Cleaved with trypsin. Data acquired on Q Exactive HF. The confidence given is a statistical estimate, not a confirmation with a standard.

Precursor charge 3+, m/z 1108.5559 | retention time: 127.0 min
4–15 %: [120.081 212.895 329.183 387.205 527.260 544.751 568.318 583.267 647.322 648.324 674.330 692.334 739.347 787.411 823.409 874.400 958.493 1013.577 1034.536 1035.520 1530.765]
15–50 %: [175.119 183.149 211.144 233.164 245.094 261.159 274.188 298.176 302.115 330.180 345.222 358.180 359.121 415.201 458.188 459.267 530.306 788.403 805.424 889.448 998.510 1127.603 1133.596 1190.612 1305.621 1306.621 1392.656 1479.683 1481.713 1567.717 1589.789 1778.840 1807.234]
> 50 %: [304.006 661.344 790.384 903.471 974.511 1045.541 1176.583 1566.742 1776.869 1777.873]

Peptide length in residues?
Residue count: 31.

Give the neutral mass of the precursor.
3322.646 Da; that is (m/z − 1.00728) times 3.

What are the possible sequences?
* LFSVMNITQVGPM(+15.99)LPISSSEMAALEMANAVR, 99%

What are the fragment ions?
m/z 120.081: immonium F
m/z 175.119: y1
m/z 183.149: internal LP-CO
m/z 211.144: internal LP
m/z 233.164: a2
m/z 245.094: internal PM(+15.99)
m/z 261.159: b2
m/z 274.188: y2
m/z 298.176: internal PIS
m/z 302.115: internal GPM(+15.99)
m/z 329.183: internal NIT
m/z 330.180: b3-H2O
m/z 345.222: y3
m/z 358.180: internal PM(+15.99)L
m/z 387.205: internal MAAL
m/z 415.201: internal GPM(+15.99)L
m/z 459.267: y4
m/z 530.306: y5
m/z 568.318: internal PM(+15.99)LPI
m/z 661.344: y6
m/z 674.330: b6-H2O
m/z 692.334: b6
m/z 787.411: b7-H2O
m/z 788.403: b7-NH3
m/z 790.384: y7
m/z 805.424: b7
m/z 889.448: b8-NH3
m/z 903.471: y8
m/z 974.511: y9
m/z 1034.536: b9
m/z 1045.541: y10
m/z 1133.596: b10
m/z 1176.583: y11
m/z 1190.612: b11
m/z 1305.621: y12
m/z 1306.621: y12 iso1
m/z 1392.656: y13
m/z 1479.683: y14
m/z 1530.765: b14-NH3
m/z 1566.742: y15
m/z 1776.869: y17
m/z 1777.873: y17 iso1

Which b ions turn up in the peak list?
b2, b6, b7, b9, b10 and b11.